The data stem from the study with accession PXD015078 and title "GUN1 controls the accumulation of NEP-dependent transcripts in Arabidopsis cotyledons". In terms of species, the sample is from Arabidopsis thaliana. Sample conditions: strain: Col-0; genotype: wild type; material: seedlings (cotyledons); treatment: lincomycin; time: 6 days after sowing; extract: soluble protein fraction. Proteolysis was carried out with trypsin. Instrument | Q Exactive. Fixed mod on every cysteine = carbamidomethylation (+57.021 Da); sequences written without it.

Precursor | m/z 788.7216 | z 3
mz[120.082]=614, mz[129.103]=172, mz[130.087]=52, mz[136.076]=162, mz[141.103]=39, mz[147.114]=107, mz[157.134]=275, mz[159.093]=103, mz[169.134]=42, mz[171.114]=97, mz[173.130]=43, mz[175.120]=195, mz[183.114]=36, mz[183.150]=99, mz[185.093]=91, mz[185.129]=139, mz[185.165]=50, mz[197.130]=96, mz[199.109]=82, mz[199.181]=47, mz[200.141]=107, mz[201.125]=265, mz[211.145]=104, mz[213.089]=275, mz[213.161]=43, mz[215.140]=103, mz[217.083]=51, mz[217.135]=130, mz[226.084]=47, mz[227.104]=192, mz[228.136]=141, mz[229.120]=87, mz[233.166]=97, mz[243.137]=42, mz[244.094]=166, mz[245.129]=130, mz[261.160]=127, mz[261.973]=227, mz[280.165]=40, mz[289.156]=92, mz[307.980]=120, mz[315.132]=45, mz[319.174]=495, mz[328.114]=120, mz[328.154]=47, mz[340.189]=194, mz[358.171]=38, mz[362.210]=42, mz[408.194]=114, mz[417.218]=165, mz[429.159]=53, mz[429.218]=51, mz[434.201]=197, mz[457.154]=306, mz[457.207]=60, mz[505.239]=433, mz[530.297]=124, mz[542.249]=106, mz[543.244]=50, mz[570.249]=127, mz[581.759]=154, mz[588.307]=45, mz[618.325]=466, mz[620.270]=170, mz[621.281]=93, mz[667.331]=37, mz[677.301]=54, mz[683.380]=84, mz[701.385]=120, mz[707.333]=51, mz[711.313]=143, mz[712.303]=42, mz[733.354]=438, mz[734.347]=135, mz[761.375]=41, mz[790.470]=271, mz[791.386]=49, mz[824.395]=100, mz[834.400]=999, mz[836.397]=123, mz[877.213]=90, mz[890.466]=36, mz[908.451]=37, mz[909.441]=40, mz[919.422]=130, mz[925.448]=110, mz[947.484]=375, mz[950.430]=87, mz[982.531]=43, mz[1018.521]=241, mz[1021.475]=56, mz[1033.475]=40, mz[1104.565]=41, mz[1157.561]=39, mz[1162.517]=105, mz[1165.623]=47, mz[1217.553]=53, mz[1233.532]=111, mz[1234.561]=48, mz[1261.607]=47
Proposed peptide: AIPDPFYGLENEAITDIADSGR
Confidence: 0.99
Modified residues: none | Elemental formula: C104H158N26O37 | Precursor error: +6.3 ppm | Bond coverage: 11 of 21 | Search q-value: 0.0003 | Neutral mass: 2363.143 Da | Residues whose order the peaks leave open: A1-I2, P3-E10, N11-E12, S20-G21
Peaks accounted for: 175.120 -> y1; 319.174 -> y3; 434.201 -> y4; 505.239 -> y5; 618.325 -> y6; 733.354 -> y7; 834.400 -> y8; 947.484 -> y9; 1018.521 -> y10; 1261.607 -> y12; 185.129 -> b2; 358.171 -> y7-H2O 2+; 1033.475 -> y19-NH3 2+; 157.134 -> a2; 315.132 -> int NEA; 408.194 -> int PFY; 457.207 -> int PDPF; 620.270 -> int PDPFY; 677.301 -> int PDPFYG; 120.082 -> immonium F; 136.076 -> immonium Y